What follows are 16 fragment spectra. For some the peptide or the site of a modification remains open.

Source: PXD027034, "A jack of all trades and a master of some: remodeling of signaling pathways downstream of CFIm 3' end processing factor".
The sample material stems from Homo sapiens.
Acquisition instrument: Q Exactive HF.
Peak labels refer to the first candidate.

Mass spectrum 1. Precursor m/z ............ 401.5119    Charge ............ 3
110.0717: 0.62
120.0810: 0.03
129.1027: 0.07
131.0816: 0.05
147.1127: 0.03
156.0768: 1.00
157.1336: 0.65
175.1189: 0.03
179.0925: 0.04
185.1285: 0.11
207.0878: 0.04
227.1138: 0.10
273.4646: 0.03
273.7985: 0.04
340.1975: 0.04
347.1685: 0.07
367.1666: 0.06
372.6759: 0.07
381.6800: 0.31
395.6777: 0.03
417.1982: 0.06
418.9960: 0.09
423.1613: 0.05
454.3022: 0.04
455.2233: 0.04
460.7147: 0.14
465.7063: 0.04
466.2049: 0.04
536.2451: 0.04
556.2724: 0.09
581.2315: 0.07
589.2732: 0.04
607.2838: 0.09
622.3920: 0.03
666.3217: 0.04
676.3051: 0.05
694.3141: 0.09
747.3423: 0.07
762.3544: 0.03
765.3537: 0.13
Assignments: nothing assigned
Interpretation: no reliable match

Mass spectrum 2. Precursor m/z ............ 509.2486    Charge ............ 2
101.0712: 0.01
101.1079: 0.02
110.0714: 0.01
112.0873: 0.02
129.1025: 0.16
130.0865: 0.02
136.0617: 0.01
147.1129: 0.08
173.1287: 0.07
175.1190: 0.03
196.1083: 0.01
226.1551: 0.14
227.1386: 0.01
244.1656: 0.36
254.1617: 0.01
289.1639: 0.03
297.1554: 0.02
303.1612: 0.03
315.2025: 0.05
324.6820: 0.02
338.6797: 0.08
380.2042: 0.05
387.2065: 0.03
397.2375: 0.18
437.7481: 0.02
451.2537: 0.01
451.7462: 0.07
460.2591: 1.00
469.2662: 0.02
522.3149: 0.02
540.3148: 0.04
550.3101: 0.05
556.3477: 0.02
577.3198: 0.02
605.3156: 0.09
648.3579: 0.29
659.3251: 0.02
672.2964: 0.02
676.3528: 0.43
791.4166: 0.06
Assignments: 147.1129 -> y1, 244.1656 -> y2, 315.2025 -> y3, 540.3148 -> y5, 397.2375 -> y7++, 129.1025 -> y1-H2O, 130.0865 -> y1-NH3, 226.1551 -> y2-H2O, 227.1386 -> y2-NH3, 380.2042 -> b4-H3PO4, 605.3156 -> b6-H3PO4, 303.1612 -> b6-H3PO4++, 676.3528 -> b7-H3PO4, 338.6797 -> b7-H3PO4++, 387.2065 -> b8-H3PO4++, 460.2591 -> p-H3PO4++, 254.1617 -> internal PR, 297.1554 -> internal PQA, 550.3101 -> internal PRPQA, 101.0712 -> Q immonium, 101.1079 -> K immonium, 112.0873 -> R-NH3 immonium
Interpretation: GS(+79.97)PRPQAPK (0.99)

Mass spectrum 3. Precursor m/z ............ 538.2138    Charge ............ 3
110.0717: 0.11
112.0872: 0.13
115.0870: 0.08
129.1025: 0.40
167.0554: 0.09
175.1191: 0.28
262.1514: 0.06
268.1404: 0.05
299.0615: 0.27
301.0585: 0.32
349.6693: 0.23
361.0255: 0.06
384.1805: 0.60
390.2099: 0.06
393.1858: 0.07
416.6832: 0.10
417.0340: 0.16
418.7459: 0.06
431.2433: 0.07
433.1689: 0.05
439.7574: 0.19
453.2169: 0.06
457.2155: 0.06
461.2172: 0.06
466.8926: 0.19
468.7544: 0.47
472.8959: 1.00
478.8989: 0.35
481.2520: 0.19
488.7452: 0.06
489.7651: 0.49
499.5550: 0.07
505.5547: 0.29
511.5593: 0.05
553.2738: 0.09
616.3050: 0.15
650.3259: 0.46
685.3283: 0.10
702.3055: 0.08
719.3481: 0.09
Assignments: 175.1191 -> y1, 262.1514 -> y2, 390.2099 -> y3, 553.2738 -> y4, 650.3259 -> y5, 719.3481 -> y6-H3PO4, 349.6693 -> b7-H3PO4++, 433.1689 -> b8-H3PO4++, 505.5547 -> p-H3PO4+++, 112.0872 -> R-NH3 immonium
Interpretation: S(+79.97)GSRGRDS(+79.97)PYQSR (0.55); or SGS(+79.97)RGRDS(+79.97)PYQSR (0.40)

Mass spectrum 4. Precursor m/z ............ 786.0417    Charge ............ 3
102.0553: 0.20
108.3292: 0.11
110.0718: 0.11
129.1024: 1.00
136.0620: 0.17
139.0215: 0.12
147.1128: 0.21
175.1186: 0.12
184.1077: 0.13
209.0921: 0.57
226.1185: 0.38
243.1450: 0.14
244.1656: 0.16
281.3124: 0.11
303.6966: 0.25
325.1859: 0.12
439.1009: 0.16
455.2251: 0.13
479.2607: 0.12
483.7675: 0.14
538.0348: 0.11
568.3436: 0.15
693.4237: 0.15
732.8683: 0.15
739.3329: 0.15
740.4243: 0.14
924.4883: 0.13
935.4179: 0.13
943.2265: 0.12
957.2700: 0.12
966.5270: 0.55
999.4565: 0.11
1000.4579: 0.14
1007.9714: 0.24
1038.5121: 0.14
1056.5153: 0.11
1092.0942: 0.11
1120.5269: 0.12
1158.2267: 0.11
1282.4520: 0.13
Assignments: nothing assigned
Interpretation: no peptide assigned

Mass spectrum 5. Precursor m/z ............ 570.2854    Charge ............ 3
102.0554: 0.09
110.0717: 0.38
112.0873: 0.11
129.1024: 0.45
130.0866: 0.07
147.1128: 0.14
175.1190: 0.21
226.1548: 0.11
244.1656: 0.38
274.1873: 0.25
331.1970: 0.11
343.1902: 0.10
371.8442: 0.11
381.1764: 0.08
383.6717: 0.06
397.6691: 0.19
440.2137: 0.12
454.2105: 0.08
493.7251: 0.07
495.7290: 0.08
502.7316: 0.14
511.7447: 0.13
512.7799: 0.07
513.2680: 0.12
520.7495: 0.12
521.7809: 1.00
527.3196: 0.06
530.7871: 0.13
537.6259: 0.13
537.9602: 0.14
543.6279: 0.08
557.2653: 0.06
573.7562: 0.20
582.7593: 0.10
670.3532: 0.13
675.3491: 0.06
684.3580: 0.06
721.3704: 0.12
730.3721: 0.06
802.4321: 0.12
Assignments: nothing assigned
Interpretation: no reliable match

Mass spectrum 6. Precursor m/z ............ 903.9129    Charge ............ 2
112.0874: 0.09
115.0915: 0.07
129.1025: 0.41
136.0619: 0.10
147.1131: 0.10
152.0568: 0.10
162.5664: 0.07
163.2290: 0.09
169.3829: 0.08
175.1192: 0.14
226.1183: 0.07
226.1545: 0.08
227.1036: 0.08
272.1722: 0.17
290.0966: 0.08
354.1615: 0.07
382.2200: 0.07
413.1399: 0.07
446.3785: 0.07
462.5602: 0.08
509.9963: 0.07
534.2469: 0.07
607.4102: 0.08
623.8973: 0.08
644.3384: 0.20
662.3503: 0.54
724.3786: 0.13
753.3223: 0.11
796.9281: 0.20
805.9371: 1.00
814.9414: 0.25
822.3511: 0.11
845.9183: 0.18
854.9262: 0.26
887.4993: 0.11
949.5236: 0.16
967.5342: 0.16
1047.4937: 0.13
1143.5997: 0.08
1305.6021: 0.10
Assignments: nothing assigned
Interpretation: no confident match

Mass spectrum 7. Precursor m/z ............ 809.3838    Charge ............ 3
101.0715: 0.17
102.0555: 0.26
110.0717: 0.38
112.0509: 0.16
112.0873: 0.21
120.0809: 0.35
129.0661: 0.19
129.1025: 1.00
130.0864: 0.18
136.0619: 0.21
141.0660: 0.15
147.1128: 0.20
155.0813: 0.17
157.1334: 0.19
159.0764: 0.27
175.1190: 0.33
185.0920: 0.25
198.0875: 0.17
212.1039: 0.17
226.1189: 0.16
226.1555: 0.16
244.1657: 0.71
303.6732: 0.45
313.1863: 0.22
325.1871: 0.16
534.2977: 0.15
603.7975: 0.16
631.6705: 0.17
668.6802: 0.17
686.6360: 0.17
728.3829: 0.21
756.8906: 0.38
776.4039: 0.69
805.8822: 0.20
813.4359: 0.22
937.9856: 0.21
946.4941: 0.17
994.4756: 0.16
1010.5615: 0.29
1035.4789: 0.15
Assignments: nothing assigned
Interpretation: unidentified

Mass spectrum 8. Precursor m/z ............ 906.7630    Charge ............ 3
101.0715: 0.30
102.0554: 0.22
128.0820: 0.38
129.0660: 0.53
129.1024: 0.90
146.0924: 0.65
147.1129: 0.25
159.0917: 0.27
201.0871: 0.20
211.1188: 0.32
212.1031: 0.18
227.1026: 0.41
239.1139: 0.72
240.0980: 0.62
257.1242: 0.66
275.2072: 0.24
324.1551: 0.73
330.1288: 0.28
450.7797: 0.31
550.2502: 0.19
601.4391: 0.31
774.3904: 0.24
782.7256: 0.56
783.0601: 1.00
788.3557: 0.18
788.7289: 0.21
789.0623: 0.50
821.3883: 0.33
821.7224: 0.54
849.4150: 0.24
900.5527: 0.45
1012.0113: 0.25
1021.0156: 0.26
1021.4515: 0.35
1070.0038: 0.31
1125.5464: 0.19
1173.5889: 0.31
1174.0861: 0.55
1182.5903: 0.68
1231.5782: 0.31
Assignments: nothing assigned
Interpretation: none found

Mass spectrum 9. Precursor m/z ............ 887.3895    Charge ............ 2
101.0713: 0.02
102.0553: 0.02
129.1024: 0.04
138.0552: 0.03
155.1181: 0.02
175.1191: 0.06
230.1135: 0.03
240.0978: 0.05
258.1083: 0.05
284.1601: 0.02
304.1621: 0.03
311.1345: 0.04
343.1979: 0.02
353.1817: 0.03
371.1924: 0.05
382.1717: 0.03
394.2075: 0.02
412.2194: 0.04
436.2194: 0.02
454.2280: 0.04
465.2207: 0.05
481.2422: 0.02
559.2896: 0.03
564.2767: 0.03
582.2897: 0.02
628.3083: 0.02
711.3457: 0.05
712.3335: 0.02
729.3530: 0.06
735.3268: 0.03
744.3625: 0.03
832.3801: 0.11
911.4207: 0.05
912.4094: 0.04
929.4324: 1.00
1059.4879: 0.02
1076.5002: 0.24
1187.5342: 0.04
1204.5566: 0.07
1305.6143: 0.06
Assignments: 175.1191 -> y1, 304.1621 -> y2, 735.3268 -> y6, 832.3801 -> y7, 929.4324 -> y8, 465.2207 -> y8++, 1076.5002 -> y9, 1204.5566 -> y10, 1305.6143 -> y11, 911.4207 -> y8-H2O, 912.4094 -> y8-NH3, 1187.5342 -> y10-NH3, 744.3625 -> y13-H3PO4++, 258.1083 -> b3-H3PO4, 371.1924 -> b4-H3PO4, 230.1135 -> internal TQ, 343.1979 -> internal LTQ, 101.0713 -> Q immonium, 102.0553 -> E immonium
Interpretation: TSS(+79.97)LTQFPPSQSEER (0.75); or TS(+79.97)SLTQFPPSQSEER (0.20)

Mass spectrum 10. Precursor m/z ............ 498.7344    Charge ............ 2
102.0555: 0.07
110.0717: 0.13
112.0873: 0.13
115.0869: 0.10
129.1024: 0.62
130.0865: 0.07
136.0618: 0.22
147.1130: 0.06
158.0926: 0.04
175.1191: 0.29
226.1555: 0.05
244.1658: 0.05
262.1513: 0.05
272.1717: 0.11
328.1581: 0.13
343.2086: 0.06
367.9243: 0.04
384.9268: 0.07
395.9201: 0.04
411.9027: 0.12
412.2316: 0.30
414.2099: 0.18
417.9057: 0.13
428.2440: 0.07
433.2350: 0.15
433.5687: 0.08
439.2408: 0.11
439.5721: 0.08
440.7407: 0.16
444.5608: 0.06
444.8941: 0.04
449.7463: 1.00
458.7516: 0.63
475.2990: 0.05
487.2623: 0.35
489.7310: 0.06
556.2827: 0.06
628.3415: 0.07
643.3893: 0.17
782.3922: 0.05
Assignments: 175.1191 -> y1, 262.1513 -> y2, 487.2623 -> y5, 343.2086 -> b3, 158.0926 -> y1-NH3, 556.2827 -> y6-H3PO4, 412.2316 -> b4-H3PO4, 449.7463 -> p-H3PO4++, 489.7310 -> p-H2O++, 112.0873 -> R-NH3 immonium
Interpretation: VSRS(+79.97)PGASR (0.99)

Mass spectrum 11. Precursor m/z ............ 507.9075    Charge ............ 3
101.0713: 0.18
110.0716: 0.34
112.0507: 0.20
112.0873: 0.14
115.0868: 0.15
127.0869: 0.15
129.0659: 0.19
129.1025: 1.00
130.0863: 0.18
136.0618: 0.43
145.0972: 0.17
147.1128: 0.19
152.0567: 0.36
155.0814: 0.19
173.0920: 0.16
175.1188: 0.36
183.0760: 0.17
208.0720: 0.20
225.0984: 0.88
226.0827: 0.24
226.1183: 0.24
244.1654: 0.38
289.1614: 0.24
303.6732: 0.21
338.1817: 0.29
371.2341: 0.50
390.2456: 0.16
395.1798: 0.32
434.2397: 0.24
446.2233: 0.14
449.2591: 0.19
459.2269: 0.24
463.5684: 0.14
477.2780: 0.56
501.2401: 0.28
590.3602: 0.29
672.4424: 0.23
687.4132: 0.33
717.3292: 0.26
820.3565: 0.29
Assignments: 175.1188 -> y1, 390.2456 -> y3, 477.2780 -> y4, 590.3602 -> y5, 687.4132 -> y6, 225.0984 -> b2, 338.1817 -> b3, 101.0713 -> Q immonium, 110.0716 -> H immonium, 112.0873 -> R-NH3 immonium
Interpretation: SHISDQS(+79.97)PLSSKR (0.90); or SHIS(+79.97)DQSPLSSKR (0.10)

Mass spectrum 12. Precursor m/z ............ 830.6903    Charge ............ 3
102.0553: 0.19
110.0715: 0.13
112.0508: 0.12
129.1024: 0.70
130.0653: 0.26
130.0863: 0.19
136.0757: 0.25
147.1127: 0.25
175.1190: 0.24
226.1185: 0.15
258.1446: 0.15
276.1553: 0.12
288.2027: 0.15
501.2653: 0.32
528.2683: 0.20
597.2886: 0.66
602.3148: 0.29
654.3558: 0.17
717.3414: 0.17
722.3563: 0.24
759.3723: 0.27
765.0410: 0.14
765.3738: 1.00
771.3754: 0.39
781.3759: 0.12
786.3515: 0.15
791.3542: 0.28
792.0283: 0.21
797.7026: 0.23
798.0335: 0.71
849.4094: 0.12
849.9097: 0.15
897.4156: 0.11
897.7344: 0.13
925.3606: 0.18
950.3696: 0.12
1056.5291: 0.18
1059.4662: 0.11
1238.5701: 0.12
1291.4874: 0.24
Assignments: nothing assigned
Interpretation: unidentified

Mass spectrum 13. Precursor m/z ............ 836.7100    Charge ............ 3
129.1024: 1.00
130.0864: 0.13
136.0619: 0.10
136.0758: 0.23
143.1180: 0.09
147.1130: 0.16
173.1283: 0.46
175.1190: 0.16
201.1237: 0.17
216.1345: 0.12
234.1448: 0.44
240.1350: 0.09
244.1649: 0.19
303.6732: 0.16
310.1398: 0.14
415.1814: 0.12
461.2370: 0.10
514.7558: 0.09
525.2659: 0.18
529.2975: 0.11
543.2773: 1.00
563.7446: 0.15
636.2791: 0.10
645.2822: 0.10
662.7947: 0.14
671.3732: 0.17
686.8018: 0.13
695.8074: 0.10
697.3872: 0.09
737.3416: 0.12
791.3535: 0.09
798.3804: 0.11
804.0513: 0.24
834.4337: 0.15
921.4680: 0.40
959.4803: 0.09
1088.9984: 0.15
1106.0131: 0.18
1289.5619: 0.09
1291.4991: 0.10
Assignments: nothing assigned
Interpretation: none found

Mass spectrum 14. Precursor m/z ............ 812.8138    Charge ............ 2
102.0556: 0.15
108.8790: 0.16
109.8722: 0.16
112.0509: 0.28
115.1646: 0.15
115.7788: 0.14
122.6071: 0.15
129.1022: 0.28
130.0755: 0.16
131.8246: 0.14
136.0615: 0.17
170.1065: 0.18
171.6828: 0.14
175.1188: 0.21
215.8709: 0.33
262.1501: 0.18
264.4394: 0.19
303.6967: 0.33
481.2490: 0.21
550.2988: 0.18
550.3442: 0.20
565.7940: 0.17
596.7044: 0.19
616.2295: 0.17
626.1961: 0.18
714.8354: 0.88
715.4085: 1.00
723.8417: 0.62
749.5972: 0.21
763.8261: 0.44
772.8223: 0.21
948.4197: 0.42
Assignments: nothing assigned
Interpretation: none found

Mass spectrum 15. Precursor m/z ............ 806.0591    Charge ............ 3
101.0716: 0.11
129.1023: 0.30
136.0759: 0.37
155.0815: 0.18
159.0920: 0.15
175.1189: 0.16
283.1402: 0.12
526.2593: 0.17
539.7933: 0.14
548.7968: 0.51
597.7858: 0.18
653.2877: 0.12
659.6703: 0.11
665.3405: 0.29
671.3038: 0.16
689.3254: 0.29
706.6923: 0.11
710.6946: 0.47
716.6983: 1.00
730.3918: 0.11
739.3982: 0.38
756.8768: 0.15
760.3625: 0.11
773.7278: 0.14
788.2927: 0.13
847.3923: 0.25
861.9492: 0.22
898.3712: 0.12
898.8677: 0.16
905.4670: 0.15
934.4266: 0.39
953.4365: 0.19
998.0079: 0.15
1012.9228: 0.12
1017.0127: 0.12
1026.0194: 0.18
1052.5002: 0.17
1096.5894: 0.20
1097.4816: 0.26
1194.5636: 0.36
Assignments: nothing assigned
Interpretation: unassigned

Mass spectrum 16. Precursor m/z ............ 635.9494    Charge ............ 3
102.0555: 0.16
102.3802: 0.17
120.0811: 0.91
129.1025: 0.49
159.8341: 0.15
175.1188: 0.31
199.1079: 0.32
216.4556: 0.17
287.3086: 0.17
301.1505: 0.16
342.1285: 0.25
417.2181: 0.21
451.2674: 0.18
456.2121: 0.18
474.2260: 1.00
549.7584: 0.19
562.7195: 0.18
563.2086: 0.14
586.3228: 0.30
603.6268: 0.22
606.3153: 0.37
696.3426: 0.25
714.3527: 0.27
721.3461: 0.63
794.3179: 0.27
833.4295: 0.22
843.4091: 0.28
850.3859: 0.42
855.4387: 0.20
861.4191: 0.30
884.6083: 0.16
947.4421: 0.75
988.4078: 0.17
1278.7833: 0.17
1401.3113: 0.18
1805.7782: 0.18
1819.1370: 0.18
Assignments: nothing assigned
Interpretation: no confident match